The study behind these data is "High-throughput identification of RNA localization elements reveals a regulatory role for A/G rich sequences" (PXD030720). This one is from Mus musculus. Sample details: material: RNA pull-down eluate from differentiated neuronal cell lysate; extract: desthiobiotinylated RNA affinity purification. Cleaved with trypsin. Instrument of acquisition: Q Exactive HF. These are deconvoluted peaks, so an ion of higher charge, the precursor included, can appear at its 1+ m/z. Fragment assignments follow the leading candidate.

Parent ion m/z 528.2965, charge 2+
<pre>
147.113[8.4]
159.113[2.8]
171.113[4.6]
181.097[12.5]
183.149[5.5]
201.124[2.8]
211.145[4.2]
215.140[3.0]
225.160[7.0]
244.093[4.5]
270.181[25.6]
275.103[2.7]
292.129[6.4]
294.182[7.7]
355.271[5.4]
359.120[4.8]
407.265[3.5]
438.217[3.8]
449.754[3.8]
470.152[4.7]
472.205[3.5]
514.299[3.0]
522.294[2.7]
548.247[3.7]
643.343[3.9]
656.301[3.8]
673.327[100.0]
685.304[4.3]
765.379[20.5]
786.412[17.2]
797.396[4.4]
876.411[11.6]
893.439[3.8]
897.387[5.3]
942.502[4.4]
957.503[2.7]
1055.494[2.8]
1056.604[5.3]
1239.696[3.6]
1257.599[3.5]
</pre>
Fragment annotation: 673.33 y(6); 786.41 y(7); 942.50 y(9); 171.11 b(2); 270.18 b(3); 656.30 y(6)-17; 183.15 internal-IP-28; 211.15 internal-IP
Candidate sequences:
1) LGVIPNTEGR - strong, 90%
Modified residues: none
Elemental formula: C45H78N14O15
Share of listed intensity explained: 50%
Bond coverage: 4 of 9
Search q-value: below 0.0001
Taxon: Mus musculus